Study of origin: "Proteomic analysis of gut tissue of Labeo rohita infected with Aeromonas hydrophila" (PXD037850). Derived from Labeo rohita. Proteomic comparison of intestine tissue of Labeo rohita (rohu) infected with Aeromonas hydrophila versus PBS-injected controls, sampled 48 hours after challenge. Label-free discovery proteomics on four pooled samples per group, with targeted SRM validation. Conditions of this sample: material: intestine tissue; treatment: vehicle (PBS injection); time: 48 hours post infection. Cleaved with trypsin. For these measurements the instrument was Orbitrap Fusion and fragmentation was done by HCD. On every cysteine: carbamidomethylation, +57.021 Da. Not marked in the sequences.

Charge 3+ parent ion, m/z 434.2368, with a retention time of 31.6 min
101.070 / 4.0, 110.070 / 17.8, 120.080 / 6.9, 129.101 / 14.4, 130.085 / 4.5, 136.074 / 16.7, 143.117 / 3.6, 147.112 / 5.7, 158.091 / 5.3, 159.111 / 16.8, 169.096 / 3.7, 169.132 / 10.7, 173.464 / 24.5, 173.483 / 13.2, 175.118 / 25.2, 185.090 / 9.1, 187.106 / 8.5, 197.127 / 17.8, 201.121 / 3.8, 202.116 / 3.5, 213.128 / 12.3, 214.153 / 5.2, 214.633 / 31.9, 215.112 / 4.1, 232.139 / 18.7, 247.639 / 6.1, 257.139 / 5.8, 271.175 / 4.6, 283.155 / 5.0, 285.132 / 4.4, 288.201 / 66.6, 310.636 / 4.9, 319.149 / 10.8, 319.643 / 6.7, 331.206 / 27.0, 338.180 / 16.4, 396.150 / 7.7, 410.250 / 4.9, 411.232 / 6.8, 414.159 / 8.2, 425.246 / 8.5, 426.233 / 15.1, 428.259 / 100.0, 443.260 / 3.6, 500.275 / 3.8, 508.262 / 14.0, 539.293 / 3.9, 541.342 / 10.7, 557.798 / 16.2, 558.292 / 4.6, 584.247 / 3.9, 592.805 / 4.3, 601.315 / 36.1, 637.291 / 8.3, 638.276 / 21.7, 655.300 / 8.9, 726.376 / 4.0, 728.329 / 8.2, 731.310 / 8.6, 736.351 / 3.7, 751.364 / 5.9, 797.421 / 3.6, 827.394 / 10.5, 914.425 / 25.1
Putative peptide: VSVNSASRPDLR
Assignment confidence: confident, 99%
PTMs: none
Molecular formula: C53H93N19O19
Precursor error: -0.7 ppm
Matched intensity: 27%
Cleavages seen: 8 of 11
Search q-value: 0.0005
From protein: Synemin (H4Q32_013842, A0ABQ8LSD2)
Position in protein: 10-21
Organism: Labeo rohita
Measured neutral mass: 1299.689 Da
Residues the ladder does not order: N4-A6, S7-R8
Fragment assignments: 288.20 [y2], 601.32 [y11²⁺], 175.12 [y1], 159.11 [a2], 557.80 [y10²⁺], 508.26 [y9²⁺], 187.11 [b2], 158.09 [y1-NH3], 271.18 [y2-NH3], 558.29 [b6], 592.81 [y11-NH3²⁺], 726.38 [y6-NH3], 500.28 [y4], 169.10 [b2-H2O], 797.42 [y7-NH3], 202.12 [y3²⁺]